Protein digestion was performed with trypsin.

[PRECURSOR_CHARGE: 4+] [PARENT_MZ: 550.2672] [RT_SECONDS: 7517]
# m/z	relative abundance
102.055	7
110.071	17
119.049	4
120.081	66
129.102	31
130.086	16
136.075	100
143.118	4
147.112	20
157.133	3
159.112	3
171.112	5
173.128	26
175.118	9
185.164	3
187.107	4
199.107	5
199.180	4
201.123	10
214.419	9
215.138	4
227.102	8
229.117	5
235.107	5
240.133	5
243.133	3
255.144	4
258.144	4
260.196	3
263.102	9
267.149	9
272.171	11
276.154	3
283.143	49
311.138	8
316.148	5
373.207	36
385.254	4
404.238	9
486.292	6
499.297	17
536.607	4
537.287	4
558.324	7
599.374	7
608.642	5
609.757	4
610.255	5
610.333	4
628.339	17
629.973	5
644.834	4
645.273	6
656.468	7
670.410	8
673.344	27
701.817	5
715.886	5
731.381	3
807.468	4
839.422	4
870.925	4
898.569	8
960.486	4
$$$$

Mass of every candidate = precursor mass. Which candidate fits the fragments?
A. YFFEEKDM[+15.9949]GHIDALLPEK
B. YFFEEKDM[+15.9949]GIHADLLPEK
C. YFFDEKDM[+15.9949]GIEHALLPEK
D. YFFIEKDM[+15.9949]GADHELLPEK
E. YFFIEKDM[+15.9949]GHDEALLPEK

Answer: C
Matching b and y ions: 10 for A, 9 for B, 12 for C, 9 for D and 10 for E.

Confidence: 0.99
Annotation: {"136.075": "immonium Y", "120.081": "immonium F", "283.143": "a2", "373.207": "y3", "129.102": "y1-18", "147.112": "y1", "110.071": "immonium H", "130.086": "y1-17", "263.102": "internal FD", "404.238": "y7^2+", "670.410": "y6", "311.138": "b2", "227.102": "internal PE", "102.055": "immonium E", "599.374": "y5", "486.292": "y4", "235.107": "internal FD-28", "199.107": "internal PE-28", "629.973": "y16^3+", "171.112": "internal GI", "187.107": "y3^2+", "143.118": "internal GI-28", "215.138": "internal IE-28", "258.144": "y2-18", "807.468": "y7", "870.925": "y15^2+", "243.133": "internal IE", "276.154": "y2"}